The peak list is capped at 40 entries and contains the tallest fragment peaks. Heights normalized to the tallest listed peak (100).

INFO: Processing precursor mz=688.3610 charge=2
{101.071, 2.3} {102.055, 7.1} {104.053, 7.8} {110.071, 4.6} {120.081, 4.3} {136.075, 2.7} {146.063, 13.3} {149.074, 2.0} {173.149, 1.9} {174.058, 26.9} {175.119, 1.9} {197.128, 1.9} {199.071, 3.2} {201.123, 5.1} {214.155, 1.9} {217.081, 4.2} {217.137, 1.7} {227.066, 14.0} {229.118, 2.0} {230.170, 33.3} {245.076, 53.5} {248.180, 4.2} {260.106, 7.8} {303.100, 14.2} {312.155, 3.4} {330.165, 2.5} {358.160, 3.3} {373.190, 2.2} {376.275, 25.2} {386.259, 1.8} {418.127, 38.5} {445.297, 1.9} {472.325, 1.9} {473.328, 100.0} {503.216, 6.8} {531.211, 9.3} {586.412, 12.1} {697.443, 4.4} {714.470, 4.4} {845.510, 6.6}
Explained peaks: {"y1": 376.275, "y2": 473.328, "y3": 586.412, "y4": 714.470, "y5": 845.510, "b1": 174.058, "b2": 303.100, "b3": 418.127, "b4": 531.211, "y4-NH3": 697.443, "a1": 146.063, "a4": 503.216, "DI-CO internal": 201.123, "ED-CO internal": 217.081, "ED-H2O internal": 227.066, "DI internal": 229.118, "ED internal": 245.076, "MQ internal": 260.106, "EDI internal": 358.160, "IMQ internal": 373.190, "immonium Q": 101.071, "immonium E": 102.055, "immonium M": 104.053, "cleaved tag": 230.170}
Shortlist:
- [Acetyl]-MEDIMQLPK[TMT6plex] | very strong, 99%
Molecular formula: C57[13C]4H103N12[15N]O18S2; Matched intensity: 91%; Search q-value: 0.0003; Neutral mass: 1374.707 Da; Stretches of unproven order: none

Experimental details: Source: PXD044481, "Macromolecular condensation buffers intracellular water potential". The sample is from Mus musculus. Conditions of this sample: material: primary lung fibroblasts; tmt channels: control, hypoosmotic, hyperosmotic, low temperature, high temperature (duplicates) mixed in one run. Digest: trypsin. Fragmentation: HCD; instrument: Q Exactive.